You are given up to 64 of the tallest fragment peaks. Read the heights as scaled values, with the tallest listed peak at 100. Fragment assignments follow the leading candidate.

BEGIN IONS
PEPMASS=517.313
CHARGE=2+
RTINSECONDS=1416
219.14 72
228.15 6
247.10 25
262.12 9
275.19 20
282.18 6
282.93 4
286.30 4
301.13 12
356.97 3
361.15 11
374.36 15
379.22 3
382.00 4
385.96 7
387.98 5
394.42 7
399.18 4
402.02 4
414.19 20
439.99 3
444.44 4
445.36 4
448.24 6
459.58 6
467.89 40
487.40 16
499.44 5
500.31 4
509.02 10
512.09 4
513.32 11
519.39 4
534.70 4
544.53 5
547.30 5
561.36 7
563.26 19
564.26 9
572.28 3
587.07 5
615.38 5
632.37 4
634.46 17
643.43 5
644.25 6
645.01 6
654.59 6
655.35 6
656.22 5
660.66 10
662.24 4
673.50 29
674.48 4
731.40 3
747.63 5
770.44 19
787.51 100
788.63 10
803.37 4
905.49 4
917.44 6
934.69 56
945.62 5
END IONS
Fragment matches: 275.19 -> y2 +KK | 374.36 -> y3 +V | 487.40 -> y4 +L | 673.50 -> y5 +W | 787.51 -> y6 +N | 934.69 -> y7 +F | 467.89 -> y7²⁺ | 247.10 -> b2 +VF | 361.15 -> b3 +N | 547.30 -> b4 +W | 770.44 -> y6-NH3 | 643.43 -> b5-NH3 | 219.14 -> a2 | 674.48 -> y5 13C | 788.63 -> y6 13C
Proposed sequence: VFNWLVKK
Confidence: 0.99
Runners-up: none
Modifications: none; Share of listed intensity explained: 58%; Backbone bonds with an ion: 6 of 7; Taxon: Caenorhabditis elegans; Neutral mass: 1032.611 Da

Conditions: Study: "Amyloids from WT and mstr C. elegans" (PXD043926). Sample origin: Caenorhabditis elegans. Recorded for this sample: strain: N2; genotype: wild type; material: whole worms; time: young adult; extract: amyloid enrichment (water-recovered, NaCl-precipitated insoluble fraction). The proteins had been digested by trypsin. For these measurements the instrument was Orbitrap Fusion Lumos and fragmentation was done by HCD. Fragment m/z values are accurate only to about 0.5.